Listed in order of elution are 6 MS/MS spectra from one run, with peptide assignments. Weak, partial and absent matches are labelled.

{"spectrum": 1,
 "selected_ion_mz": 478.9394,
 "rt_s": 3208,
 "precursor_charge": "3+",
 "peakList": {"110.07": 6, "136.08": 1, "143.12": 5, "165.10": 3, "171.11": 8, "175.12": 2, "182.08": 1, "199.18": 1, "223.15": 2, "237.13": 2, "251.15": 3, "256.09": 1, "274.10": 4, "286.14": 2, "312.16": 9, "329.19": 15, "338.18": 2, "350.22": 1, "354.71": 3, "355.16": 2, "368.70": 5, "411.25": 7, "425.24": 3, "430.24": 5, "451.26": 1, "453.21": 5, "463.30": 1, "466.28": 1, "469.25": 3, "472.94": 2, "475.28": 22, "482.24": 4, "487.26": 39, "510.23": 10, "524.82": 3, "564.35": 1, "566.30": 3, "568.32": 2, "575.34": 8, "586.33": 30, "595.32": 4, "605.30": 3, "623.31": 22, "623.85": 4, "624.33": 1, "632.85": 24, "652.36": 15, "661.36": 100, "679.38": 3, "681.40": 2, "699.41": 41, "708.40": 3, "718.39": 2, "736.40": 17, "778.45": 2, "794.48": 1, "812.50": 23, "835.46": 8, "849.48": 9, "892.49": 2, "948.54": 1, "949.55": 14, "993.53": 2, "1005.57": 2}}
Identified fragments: {"imm. H": 110.07, "a2": 143.12, "y3^2+": 165.10, "b2": 171.11, "y1": 175.12, "int(HI-CO)": 223.15, "int(VH)": 237.13, "int(HI)": 251.15, "int(GDT-H2O)": 256.09, "int(GDT)": 274.10, "b3": 286.14, "b6^2+": 312.16, "y3": 329.19, "int(TVH)": 338.18, "int(VHI)": 350.22, "b7^2+": 368.70, "b8^2+": 425.24, "y4": 430.24, "int(TVHI)": 451.26, "int(DTVH)": 453.21, "int(VHIL)": 463.30, "y9-H2O^2+": 466.28, "y5-H2O": 469.25, "precursor-H2O^3+": 472.94, "y9^2+": 475.28, "y5": 487.26, "y10^2+": 524.82, "y6-H2O": 568.32, "y11^2+": 575.34, "y6": 586.33, "a6": 595.32, "b6-H2O": 605.30, "b6": 623.31, "y12-H2O^2+": 623.85, "y12^2+": 632.85, "y13-H2O^2+": 652.36, "y13^2+": 661.36, "y7-H2O": 681.40, "y7": 699.41, "a7": 708.40, "b7-H2O": 718.39, "b7": 736.40, "y8-H2O": 794.48, "y8": 812.50, "b8": 849.48, "y9": 949.55, "b10": 1005.57}
Rank 1: LGDTVHILVGTPGR, probability 99%
Error: -1.9 ppm
Matched intensity: 90%
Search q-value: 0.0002
Taxon: Rhodotorula toruloides
Precursor neutral mass: 1433.796 Da

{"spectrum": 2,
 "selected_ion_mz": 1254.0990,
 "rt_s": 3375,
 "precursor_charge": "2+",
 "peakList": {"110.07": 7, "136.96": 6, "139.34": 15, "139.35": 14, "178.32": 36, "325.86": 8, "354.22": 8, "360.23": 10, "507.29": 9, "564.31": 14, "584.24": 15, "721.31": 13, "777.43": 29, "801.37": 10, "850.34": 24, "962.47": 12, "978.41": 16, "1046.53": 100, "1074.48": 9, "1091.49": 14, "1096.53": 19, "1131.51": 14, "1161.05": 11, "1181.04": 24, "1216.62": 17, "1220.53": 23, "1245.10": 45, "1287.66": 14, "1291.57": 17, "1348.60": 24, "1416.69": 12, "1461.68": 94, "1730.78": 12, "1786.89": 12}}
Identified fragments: {"imm. H": 110.07, "y3": 360.23, "y4": 507.29, "y5": 564.31, "b5": 584.24, "b6": 721.31, "y7": 777.43, "b7": 850.34, "y18^2+": 962.47, "b8": 978.41, "y10": 1046.53, "b20^2+": 1074.48, "b9": 1091.49, "y20^2+": 1096.53, "b21^2+": 1131.51, "y21^2+": 1161.05, "b22^2+": 1181.04, "y12": 1216.62, "b10": 1220.53, "precursor-H2O^2+": 1245.10, "y13": 1287.66, "b11": 1291.57, "b12": 1348.60, "y14": 1416.69, "b13": 1461.68, "b16": 1730.78, "y17": 1786.89}
Rank 1: SVEMHHEQLEAGLPGDNVGFNVK, probability 99%
Error: -3.0 ppm
Matched intensity: 86%
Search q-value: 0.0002
Precursor neutral mass: 2506.183 Da

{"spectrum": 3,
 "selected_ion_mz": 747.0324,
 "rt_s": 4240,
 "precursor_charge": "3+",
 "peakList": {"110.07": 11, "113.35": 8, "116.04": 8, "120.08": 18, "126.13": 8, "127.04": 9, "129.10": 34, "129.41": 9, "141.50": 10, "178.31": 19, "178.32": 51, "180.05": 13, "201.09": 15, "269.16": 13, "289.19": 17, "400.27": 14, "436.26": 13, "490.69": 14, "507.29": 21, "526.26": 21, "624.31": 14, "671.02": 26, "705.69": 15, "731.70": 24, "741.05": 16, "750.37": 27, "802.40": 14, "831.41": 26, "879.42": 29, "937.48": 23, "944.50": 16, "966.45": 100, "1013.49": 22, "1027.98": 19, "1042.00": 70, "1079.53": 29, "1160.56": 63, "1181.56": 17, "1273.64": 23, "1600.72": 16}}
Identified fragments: {"imm. H": 110.07, "imm. F": 120.08, "a2": 129.10, "int(EA)": 201.09, "y3": 289.19, "y4": 436.26, "y5": 507.29, "y7": 750.37, "y8": 879.42, "y9": 966.45, "b10": 1013.49, "y19^2+": 1042.00, "y10": 1079.53, "b11": 1160.56, "b12": 1273.64}
Rank 1: GVTMIHPGYGFLSENEAFAAK, probability 90%
Error: -1.1 ppm
Matched intensity: 54%
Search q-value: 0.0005
Precursor neutral mass: 2238.075 Da

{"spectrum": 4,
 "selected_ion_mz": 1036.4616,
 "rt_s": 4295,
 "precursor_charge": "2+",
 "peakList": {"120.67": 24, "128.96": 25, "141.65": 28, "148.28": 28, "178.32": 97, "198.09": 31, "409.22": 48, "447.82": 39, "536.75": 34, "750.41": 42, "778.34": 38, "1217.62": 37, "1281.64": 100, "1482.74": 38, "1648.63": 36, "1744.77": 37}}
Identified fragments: {"y3": 409.22, "y6": 750.41, "y10": 1281.64}
Rank 1: QDMQSSNPTM[+15.9949]WDIIAYR, probability 60%
Precursor neutral mass: 2070.909 Da

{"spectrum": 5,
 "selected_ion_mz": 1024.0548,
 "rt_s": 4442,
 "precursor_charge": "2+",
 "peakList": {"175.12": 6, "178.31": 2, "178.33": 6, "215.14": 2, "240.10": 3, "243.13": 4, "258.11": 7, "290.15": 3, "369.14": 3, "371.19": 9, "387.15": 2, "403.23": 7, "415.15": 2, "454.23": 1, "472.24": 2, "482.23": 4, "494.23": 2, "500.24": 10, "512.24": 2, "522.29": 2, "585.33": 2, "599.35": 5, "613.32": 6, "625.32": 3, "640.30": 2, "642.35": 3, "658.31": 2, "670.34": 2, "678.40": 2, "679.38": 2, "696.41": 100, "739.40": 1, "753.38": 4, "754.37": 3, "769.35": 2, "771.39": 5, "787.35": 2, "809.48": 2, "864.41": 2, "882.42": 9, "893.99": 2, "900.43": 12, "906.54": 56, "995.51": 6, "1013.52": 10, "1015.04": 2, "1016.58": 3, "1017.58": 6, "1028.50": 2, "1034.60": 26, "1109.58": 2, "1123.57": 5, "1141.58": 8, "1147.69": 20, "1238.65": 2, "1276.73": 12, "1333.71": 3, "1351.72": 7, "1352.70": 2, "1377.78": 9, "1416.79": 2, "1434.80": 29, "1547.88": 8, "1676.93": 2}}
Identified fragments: {"y1": 175.12, "a2": 215.14, "int(EQ-H2O)": 240.10, "b2": 243.13, "int(EQ)": 258.11, "y2": 290.15, "int(EQE-H2O)": 369.14, "b3": 371.19, "int(EQE)": 387.15, "y3": 403.23, "a4": 472.24, "b4-H2O": 482.23, "b4": 500.24, "int(PPVID)": 522.29, "a5": 585.33, "y5": 599.35, "b5": 613.32, "a6": 642.35, "b6": 670.34, "y6-H2O": 678.40, "y6-NH3": 679.38, "y6": 696.41, "b7-H2O": 753.38, "b7-NH3": 754.37, "b7": 771.39, "b8-H2O": 882.42, "y16-H2O^2+": 893.99, "b8": 900.43, "y8": 906.54, "b9-H2O": 995.51, "b9": 1013.52, "y9-NH3": 1017.58, "y9": 1034.60, "b10-H2O": 1123.57, "b10": 1141.58, "y10": 1147.69, "y11": 1276.73, "b12-H2O": 1333.71, "b12": 1351.72, "y12": 1377.78, "y13-H2O": 1416.79, "y13": 1434.80, "y14": 1547.88, "y15": 1676.93}
Rank 1: IEQELGTEIQPIPPVIDR, probability 99%
Error: -2.3 ppm
Matched intensity: 91%
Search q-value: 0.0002
Precursor neutral mass: 2046.095 Da

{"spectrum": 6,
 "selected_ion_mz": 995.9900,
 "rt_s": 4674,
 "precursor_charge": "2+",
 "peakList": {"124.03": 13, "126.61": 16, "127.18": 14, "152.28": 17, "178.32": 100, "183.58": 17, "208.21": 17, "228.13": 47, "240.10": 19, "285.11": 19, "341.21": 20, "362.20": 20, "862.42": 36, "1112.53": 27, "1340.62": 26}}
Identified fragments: {"b2": 228.13, "b3": 341.21, "y8": 862.42, "y12": 1340.62}
Rank 1: LNIYFDLYSGESQVSQK, probability 90%
Error: -1.5 ppm
Matched intensity: 32%
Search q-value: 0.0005
Precursor neutral mass: 1989.965 Da

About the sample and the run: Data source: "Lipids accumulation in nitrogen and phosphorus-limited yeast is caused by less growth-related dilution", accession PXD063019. The study covers Yarrowia lipolytica and Rhodotorula toruloides. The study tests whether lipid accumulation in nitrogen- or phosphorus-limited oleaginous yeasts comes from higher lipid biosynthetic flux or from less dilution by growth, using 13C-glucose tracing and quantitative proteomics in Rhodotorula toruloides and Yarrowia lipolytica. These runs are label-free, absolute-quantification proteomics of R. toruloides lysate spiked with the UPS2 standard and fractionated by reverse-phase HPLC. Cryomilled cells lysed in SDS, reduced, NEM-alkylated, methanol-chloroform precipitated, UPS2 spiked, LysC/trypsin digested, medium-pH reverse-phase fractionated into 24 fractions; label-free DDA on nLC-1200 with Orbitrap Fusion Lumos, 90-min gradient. Sample details: strain: IFO0880; material: cells; method: label-free data-dependent acquisition, Orbitrap Fusion Lumos. Peptides were produced with trypsin as the protease. Fragmented using HCD.